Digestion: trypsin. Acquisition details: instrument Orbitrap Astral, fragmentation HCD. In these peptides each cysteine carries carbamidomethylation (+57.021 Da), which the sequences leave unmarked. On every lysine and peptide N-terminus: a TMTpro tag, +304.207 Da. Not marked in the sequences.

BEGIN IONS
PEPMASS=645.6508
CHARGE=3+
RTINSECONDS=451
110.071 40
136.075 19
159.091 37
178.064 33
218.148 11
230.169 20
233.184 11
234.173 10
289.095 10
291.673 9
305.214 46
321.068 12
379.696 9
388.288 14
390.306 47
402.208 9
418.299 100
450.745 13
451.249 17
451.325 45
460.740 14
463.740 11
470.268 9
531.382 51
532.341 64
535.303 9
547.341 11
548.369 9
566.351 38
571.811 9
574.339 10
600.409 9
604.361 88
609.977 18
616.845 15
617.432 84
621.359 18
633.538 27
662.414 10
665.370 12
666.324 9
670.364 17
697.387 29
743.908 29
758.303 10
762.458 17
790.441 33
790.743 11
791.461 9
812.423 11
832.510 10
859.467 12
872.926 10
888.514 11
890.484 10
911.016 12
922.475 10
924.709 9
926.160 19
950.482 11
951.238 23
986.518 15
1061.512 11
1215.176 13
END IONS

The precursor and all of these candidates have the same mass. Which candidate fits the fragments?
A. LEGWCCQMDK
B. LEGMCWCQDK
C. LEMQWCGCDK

A fits best.

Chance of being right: 99%
Peaks accounted for: 451.33 is y1 | 566.35 is y2 | 697.39 is y3 | 418.30 is b1 | 547.34 is b2 | 604.36 is b3 | 790.44 is b4 | 950.48 is b5 | 390.31 is a1 | 922.48 is a5 | 159.09 is imm(W) | 305.21 is cleaved tag